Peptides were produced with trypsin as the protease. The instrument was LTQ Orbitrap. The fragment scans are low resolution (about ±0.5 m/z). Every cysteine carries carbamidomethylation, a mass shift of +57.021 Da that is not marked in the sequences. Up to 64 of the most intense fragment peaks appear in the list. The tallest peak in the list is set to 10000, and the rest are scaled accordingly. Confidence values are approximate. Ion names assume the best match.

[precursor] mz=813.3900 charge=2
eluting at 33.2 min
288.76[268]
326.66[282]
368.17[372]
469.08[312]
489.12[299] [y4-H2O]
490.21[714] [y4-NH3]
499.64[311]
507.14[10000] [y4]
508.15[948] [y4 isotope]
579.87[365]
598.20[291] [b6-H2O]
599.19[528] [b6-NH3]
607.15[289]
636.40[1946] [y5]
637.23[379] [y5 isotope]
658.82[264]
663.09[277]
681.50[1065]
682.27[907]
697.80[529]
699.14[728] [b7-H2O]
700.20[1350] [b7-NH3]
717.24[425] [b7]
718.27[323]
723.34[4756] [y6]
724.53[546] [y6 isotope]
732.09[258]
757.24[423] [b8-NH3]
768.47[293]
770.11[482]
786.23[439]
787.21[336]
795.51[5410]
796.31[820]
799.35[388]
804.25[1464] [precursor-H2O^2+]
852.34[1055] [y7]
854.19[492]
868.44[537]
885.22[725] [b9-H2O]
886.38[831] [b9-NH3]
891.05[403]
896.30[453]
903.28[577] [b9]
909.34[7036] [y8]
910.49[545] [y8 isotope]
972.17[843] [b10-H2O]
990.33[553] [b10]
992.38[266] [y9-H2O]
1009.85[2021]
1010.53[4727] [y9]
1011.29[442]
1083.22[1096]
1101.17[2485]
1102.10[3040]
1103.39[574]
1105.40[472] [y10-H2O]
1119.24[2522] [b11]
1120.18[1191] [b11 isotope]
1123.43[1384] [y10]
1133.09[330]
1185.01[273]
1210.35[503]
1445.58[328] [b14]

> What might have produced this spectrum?
VDNSSLTGESEPQTR(+6)
Probability correct: 99%

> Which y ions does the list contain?
y4, y5, y6, y7, y8, y9 and y10.